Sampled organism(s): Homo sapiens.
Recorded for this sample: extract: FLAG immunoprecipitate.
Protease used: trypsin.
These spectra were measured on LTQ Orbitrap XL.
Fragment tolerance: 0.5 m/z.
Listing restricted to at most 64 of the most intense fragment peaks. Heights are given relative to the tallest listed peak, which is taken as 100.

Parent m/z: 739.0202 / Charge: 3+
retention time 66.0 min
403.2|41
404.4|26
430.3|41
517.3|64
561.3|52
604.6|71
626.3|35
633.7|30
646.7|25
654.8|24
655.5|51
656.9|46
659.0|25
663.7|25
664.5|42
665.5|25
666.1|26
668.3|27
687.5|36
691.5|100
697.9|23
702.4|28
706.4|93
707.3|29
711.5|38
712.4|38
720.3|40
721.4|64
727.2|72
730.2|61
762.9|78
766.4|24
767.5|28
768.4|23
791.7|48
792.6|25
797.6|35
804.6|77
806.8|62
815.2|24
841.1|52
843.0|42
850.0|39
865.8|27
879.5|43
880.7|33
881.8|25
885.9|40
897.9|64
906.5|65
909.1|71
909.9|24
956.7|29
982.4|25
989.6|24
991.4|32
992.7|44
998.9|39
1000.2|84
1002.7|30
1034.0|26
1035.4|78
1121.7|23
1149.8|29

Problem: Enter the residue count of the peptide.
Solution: A total of 22 residues.

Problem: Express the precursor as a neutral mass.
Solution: 2214.039 Da, obtained as 3 × (m/z − 1.00728).

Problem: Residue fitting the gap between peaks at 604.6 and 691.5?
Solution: Observed difference: 86.9. Matching residue: serine (S). Residue mass: 87.0.

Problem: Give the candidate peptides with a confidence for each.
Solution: SESGGLGVSM(+15.99)VEYVLSSSPADK
Conf.: confident, 99%

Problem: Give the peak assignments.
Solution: y7 at 691.5, b14^2 at 706.4, y20^2 at 1000.2, b15^2 at 762.9, b21^2 at 1035.4, y8 at 804.6, y6 at 604.6, y13^2 at 721.4, y5 at 517.3, b16^2 at 806.8, b13^2 at 656.9, y16^2 at 843.0, y4 at 430.3, b17^2 at 850.0, b8 at 687.5, y19^2 at 956.7

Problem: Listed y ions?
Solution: y4, y5, y6, y7, y8, y13, y16, y19 and y20.

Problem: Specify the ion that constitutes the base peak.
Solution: The annotation at m/z 691.5 is y7, which stands for the last 7 residues (SSSPADK), charge 1+.

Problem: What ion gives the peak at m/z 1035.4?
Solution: At m/z 1035.4: b21^2, corresponding to the first 21 residues (SESGGLGVSMVEYVLSSSPAD), charge 2+.